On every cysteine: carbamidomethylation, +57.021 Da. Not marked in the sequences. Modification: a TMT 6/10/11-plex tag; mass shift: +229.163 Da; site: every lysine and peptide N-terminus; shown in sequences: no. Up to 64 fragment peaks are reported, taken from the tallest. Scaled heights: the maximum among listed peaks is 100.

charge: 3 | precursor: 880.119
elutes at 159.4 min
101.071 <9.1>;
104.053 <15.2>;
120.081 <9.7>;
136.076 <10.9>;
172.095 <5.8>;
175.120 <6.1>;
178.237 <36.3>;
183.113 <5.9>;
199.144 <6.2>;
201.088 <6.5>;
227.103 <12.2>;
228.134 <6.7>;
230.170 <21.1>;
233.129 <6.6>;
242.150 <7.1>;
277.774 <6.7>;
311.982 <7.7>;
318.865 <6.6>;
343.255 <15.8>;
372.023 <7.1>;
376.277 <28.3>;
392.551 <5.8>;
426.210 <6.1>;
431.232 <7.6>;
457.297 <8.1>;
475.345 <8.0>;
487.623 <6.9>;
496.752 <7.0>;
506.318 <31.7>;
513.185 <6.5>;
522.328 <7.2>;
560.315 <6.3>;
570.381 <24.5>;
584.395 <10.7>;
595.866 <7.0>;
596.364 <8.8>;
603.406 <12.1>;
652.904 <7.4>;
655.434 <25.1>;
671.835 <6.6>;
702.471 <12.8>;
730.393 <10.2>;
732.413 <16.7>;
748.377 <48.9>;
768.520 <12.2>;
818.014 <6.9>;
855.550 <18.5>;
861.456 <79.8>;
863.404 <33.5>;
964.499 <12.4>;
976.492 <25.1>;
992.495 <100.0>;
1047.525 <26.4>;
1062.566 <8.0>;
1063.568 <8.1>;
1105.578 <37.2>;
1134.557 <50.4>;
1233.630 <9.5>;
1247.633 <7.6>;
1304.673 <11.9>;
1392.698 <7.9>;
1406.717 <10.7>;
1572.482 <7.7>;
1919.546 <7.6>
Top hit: IYPEEMIQTGISAIDGMNSIAR (99%)
Modifications: only the fixed ones
Molecular formula: C111[13C]4H189N28[15N]O37S2
Share of listed intensity explained: 59%
Bonds covered: 16 of 21
Taxon: Felis catus
Residues the ladder does not order: P3-E4, G16-M17, N18-A21
Peak labels: {"101.07": "Q immonium", "104.05": "M immonium", "136.08": "Y immonium", "175.12": "y1", "227.10": "internal PE", "230.17": "whole tag", "242.15": "internal IQ", "343.26": "b1", "506.32": "b2", "560.32": "y5", "732.41": "b4", "748.38": "y7", "861.46": "b5", "863.40": "y8", "964.50": "a6", "976.49": "y9", "992.50": "b6", "1047.53": "y10", "1105.58": "b7", "1134.56": "y11", "1233.63": "b8", "1247.63": "y12", "1304.67": "y13"}
Probably co-isolated: LGALALSPEGSTSLDQDMEGPYQLLVQVK [z=4] - y1 376.28, y2 475.35, b4 584.40, y3 603.41, b5 655.43, y4 702.47, b6 768.52, b7 855.55

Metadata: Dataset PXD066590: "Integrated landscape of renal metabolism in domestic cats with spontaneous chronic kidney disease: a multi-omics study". The sample is from Felis catus. Recorded for this sample: material: kidney medulla. Proteins were cut into peptides with trypsin. Instrument of acquisition: Orbitrap Fusion Lumos.